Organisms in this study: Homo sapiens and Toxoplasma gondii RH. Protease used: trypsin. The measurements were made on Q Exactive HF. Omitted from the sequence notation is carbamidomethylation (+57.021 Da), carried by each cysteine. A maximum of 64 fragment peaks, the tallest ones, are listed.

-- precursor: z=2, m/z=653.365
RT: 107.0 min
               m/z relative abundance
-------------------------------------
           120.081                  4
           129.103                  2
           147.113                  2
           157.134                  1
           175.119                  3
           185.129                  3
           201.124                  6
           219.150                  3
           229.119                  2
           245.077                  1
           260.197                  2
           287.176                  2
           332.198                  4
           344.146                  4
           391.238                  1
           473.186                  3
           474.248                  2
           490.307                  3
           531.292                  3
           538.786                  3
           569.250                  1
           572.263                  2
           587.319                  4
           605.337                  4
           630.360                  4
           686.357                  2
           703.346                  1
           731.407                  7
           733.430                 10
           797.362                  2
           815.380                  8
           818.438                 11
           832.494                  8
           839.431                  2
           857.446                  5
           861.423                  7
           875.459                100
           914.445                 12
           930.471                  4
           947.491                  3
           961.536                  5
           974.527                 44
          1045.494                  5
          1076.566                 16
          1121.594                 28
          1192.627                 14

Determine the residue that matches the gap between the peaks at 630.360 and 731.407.
A difference of 101.047 is observed; it matches threonine (T), residue mass 101.048.

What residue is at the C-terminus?
Arginine, i.e. R.

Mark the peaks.
175.119 -> y1 +R, 531.292 -> y4 +QID, 630.360 -> y5 +V, 731.407 -> y6 +T, 818.438 -> y7 +S, 875.459 -> y8 +G, 974.527 -> y9 +V, 1121.594 -> y10 +F, 1192.627 -> y11 +A, 185.129 -> b2 +IA, 332.198 -> b3 +F, 857.446 -> y8-H2O, 157.134 -> a2, 201.124 -> int(TV), 229.119 -> int(ID), 120.081 -> immonium F

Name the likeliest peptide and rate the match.
IAFVGSTVQIDR
Conf.: 99%
Alternatives: none

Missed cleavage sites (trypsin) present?
Count: 0.

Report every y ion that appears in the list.
y1, y4, y5, y6, y7, y8, y9, y10 and y11.

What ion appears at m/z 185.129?
m/z 185.129, ion b2, the first 2 residues (IA), charge 1+.